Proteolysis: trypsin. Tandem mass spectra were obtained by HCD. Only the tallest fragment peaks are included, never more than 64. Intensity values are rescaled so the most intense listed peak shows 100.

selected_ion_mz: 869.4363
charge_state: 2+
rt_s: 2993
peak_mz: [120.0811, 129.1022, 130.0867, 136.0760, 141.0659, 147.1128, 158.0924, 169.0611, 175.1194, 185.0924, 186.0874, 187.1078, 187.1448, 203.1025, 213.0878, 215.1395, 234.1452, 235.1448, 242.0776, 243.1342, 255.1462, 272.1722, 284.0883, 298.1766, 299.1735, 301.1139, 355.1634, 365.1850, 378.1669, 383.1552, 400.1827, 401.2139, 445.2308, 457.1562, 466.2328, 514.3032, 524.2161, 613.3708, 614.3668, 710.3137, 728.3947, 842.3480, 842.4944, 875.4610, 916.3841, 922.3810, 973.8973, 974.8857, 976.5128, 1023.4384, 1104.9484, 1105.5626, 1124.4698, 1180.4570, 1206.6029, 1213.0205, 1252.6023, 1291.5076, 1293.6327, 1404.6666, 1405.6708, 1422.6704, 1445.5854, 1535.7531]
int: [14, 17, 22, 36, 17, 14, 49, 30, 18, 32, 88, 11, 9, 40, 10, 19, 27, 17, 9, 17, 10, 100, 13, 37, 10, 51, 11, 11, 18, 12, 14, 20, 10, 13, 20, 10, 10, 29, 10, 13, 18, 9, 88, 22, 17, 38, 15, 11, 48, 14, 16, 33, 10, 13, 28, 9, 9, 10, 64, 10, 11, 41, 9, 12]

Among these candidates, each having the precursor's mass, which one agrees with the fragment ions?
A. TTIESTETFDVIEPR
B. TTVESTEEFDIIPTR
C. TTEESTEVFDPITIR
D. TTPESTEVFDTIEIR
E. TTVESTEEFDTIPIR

Answer: A, TTIESTETFDVIEPR. Count of matched b and y ions: 15 for A, 3 for B, 3 for C, 3 for D and 3 for E.

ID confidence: very strong
Interpreted peaks:
ion	m/z
y2	272.1722
y11	1293.6327
y1-NH3	158.0924
y8	976.5128
y12	1422.6704
b2	203.1025
b3-H2O	298.1766
y9	1105.5626
b2-H2O	185.0924
y5	613.3708
y10	1206.6029
y7	875.4610
y3	401.2139
int. TI	215.1395
int. ETF	378.1669
y6	728.3947
y1	175.1194
int. IE	243.1342
imm F	120.0811
y13	1535.7531
y12-NH3	1405.6708
y2-NH3	255.1462
y12-H2O	1404.6666
b4	445.2308
y4	514.3032
int. TI-CO	187.1448